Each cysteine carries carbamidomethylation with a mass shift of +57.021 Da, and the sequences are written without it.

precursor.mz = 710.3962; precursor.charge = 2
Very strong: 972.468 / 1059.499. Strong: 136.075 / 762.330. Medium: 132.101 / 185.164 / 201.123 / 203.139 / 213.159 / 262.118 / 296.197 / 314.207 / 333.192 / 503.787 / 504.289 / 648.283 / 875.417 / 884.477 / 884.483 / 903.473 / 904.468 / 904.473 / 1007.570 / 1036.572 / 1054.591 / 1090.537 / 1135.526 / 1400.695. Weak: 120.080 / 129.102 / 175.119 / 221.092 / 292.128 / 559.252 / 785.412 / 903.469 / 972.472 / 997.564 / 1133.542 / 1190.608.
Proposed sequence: IVTVTGAAGNIGYAL (confident)
PTMs: none; Elemental formula: C64H106N16O20; Theoretical neutral mass: 1418.7769 Da; Share of listed intensity explained: 25%; Measured neutral mass: 1418.778 Da; Termini: one end was not made by the enzyme; Order not shown by the fragments: I1-V2, V4-N10
Marked peaks:
  132.10 y1
  136.08 Imm-Y
  185.16 a2
  203.14 y2
  213.16 b2
  292.13 int. GYA
  296.20 b3-18
  314.21 b3
  884.48 b10
  997.56 b11
  1036.57 b12-18
  1054.59 b12
  1190.61 y13-17

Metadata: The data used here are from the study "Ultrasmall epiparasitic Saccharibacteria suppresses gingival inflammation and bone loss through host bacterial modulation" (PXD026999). The sample is from Schaalia odontolytica. Conditions of this sample: material: cell wall; medium: brain heart infusion (BHI) broth; time: 24 h growth; extract: mutanolysin-released cell wall proteins. For digestion, trypsin was used. The peptides were measured on Orbitrap Fusion.